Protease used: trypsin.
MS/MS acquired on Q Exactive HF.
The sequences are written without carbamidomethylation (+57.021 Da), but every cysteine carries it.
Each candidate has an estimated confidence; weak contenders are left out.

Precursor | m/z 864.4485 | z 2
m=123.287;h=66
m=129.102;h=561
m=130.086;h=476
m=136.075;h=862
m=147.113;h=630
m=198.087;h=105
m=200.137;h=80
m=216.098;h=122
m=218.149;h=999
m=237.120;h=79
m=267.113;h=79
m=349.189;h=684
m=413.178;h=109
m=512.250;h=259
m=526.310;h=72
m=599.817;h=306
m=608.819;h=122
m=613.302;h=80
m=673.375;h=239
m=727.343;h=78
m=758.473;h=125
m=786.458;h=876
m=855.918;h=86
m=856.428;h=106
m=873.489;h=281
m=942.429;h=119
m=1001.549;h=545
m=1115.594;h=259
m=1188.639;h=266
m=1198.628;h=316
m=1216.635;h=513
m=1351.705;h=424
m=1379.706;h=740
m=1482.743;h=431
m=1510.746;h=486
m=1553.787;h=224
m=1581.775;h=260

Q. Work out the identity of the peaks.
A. 147.113: y1, 218.149: y2, 349.189: y3, 512.250: y4, 613.302: y5, 727.343: y6, 942.429: y8, 526.310: b4, 673.375: b5, 786.458: b6, 873.489: b7, 1001.549: b8, 1115.594: b9, 1216.635: b10, 608.819: b10²⁺, 1379.706: b11, 1510.746: b12, 1581.775: b13, 129.102: y1-H2O, 130.086: y1-NH3, 200.137: y2-H2O, 1553.787: y13-H2O, 1198.628: b10-H2O, 599.817: b10-H2O²⁺, 1188.639: a10, 1351.705: a11, 1482.743: a12, 198.087: int SQ-H2O, 216.098: int SQ, 136.075: imm. Y

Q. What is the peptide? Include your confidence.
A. RIQQFLSQNTYMAK
Match probability: 99%
Other candidates: none in contention

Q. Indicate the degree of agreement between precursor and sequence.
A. The deviation from the calculated m/z of 864.4485 is 0.0 ppm.

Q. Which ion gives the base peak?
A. The identity of the m/z 218.149 peak is y2: the last 2 residues (AK), charge 1+.